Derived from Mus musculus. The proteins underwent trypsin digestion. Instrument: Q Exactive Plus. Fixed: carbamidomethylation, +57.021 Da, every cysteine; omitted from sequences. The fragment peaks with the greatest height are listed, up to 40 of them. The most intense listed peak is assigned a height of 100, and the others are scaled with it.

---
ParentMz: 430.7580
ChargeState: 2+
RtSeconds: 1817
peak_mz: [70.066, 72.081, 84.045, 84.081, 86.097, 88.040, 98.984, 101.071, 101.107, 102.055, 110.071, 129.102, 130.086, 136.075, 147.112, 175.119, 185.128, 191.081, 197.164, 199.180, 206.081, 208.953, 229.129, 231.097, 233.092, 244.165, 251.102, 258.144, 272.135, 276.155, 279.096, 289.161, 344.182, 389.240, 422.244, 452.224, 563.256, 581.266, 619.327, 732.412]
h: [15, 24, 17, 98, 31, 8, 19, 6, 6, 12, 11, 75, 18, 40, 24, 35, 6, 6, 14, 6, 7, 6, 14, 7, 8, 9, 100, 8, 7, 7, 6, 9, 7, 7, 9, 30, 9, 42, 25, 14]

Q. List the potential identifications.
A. KITELEK - 99%

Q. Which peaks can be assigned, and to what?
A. 84.045 Imm-E-H2O; 84.081 Imm-K-NH3; 86.097 Imm-L/I; 101.107 a1; 102.055 Imm-E; 129.102 y1-H2O; 130.086 y1-NH3; 147.112 y1; 258.144 y2-H2O; 276.155 y2; 389.240 y3; 422.244 precursor-NH3^2; 619.327 y5; 732.412 y6

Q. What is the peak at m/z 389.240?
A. mz=389.240; ion=y3; description=the last 3 residues (LEK), charge 1+

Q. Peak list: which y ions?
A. y1, y2, y3, y5 and y6.

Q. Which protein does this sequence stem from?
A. Pleckstrin homology-like domain family B member 2 (Phldb2, Q8K1N2), residues 649 to 655.

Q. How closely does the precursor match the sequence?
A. From the calculated m/z, 430.7580, an error of 0.0 ppm follows.